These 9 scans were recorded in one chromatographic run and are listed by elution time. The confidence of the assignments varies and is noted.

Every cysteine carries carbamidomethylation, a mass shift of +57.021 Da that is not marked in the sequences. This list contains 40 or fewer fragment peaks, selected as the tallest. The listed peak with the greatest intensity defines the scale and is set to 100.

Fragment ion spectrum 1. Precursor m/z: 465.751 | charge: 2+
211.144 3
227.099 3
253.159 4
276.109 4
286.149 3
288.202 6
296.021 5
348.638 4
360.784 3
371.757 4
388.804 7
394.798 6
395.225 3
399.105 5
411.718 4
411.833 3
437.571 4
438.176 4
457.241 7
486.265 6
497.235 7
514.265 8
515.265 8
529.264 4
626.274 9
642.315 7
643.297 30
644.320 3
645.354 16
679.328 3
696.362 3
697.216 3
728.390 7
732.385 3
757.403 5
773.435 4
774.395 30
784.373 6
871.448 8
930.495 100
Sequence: REVEELR
Confidence: 60%
Other candidates: anything else [40%]
Ion assignments:
- 288.202: y2 +LR
- 645.354: y5 +VEE
- 774.395: y6 +E
- 286.149: b2 +RE
- 514.265: b4 +VE
- 643.297: b5 +E
- 529.264: y4-NH3
- 497.235: b4-NH3
- 626.274: b5-NH3
- 486.265: a4
- 457.241: prec-NH3^2
- 930.495: prec

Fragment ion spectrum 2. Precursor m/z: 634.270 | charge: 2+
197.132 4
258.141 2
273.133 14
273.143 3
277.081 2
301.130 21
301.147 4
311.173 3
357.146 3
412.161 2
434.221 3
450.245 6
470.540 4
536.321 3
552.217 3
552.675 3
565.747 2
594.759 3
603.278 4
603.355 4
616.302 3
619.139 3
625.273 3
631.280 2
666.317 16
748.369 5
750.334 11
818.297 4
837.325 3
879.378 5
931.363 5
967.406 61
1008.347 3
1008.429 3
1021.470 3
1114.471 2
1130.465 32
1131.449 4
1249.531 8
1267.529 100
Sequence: HYGEDSEQFR
Confidence: 90%
Formula: C54H74N16O20 | Cleavages seen: 4 of 9 | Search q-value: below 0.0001 | Protein match: Renin receptor (ATP6AP2, P81134) | Taxon: Bos taurus
Ion assignments:
- 450.245: y3 +QFR
- 666.317: y5 +SE
- 967.406: y8 +GED
- 1130.465: y9 +Y
- 565.747: y9^2
- 301.130: b2 +HY
- 818.297: b7
- 273.133: a2
- 625.273: prec-H2O^2
- 1267.529: prec

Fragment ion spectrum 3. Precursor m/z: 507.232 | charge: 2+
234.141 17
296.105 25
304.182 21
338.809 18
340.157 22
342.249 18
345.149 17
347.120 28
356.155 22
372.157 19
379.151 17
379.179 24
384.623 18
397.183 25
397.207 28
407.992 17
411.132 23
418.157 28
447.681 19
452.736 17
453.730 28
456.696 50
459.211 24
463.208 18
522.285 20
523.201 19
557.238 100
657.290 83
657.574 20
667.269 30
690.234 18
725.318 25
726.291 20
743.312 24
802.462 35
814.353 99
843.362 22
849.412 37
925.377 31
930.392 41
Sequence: AQAWCYSK
Confidence: 80%
Other candidates: anything else [20%]
Ion assignments:
- 234.141: y2 +SK
- 397.207: y3 +Y
- 557.238: y4 +C
- 743.312: y5 +W
- 372.157: y5^2
- 814.353: y6 +A
- 725.318: y5-H2O
- 726.291: y5-NH3
- 925.377: y7-NH3
- 411.132: internal CYS

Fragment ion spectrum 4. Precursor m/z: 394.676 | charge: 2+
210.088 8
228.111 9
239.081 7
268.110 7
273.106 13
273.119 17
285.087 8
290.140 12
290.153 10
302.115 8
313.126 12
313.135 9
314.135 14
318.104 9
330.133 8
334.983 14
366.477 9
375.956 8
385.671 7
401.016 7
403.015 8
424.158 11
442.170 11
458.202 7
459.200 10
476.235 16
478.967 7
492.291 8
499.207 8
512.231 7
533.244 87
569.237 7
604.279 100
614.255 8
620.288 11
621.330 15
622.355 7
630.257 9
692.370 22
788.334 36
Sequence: not identified

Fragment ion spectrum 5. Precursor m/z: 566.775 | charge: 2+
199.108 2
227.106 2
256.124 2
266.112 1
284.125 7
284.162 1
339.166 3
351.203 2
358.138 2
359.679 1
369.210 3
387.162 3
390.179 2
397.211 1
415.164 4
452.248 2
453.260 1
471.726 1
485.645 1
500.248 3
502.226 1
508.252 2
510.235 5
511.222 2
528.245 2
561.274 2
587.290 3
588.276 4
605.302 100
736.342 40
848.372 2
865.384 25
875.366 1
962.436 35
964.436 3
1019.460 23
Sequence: IGPEMPTMTR
Confidence: 99%
Formula: C47H81N13O15S2 | Cleavages seen: 6 of 9 | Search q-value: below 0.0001
Ion assignments:
- 508.252: y4
- 605.302: y5 +P
- 736.342: y6 +M
- 865.384: y7 +E
- 962.436: y8 +P
- 1019.460: y9 +G
- 510.235: y9^2
- 528.245: b5
- 390.179: y3-NH3
- 587.290: y5-H2O
- 588.276: y5-NH3
- 500.248: a5
- 199.108: internal PT
- 358.138: internal PEM
- 415.164: internal GPEM

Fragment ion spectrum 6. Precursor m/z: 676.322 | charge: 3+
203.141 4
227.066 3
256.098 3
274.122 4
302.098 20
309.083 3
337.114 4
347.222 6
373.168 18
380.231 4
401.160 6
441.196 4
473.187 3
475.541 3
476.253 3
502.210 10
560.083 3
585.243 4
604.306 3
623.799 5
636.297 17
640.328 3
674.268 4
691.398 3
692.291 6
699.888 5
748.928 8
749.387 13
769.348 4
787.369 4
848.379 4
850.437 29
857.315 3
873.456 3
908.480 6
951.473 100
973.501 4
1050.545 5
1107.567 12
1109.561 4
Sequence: unidentified
Some peaks fit a peptide that may have been co-isolated: DEGVTTLCESLK (2+), giving b3 302.098, b5 502.210, y5 636.297, y6 749.387, y7 850.437, y9 1050.545, y10 1107.567

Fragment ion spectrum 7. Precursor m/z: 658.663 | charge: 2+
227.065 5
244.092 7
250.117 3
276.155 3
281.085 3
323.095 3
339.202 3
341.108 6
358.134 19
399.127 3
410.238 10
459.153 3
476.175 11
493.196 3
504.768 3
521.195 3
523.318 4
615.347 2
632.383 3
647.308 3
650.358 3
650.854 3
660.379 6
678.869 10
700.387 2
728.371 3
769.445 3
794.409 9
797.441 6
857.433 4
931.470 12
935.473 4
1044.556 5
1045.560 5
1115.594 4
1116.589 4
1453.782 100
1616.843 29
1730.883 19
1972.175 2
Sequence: unassigned

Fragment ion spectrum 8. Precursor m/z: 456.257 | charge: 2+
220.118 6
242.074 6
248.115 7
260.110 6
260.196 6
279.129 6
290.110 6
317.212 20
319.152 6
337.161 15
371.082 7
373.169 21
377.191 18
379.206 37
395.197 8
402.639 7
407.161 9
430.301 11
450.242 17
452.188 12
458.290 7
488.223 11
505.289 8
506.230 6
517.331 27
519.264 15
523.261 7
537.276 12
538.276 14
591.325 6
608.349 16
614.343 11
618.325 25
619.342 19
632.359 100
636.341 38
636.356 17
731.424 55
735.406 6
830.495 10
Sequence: unassigned

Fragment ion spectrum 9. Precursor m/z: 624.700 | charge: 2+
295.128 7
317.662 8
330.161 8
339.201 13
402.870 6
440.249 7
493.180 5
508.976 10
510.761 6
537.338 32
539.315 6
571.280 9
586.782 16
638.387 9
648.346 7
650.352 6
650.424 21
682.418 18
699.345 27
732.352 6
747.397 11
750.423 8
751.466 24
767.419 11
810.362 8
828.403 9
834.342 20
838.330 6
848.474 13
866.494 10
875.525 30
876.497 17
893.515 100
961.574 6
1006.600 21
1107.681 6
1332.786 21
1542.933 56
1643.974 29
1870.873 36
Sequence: no reliable match

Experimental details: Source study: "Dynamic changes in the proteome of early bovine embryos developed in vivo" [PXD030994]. The material is from Bos taurus. The study follows proteome changes across preimplantation development of bovine embryos produced in vivo in superovulated, inseminated donor cows. Pools of embryos at successive stages (8-12 cell, morula, compact morula, blastocyst in these runs) were compared by label-free spectral counting, with pairwise comparisons between consecutive stages. Conditions of this sample: strain: Holstein (donor dams); material: pooled embryos; setting: developed in vivo; time: 8-12 cell stage. Digestion protease: trypsin. Instrument for these spectra: timsTOF Pro.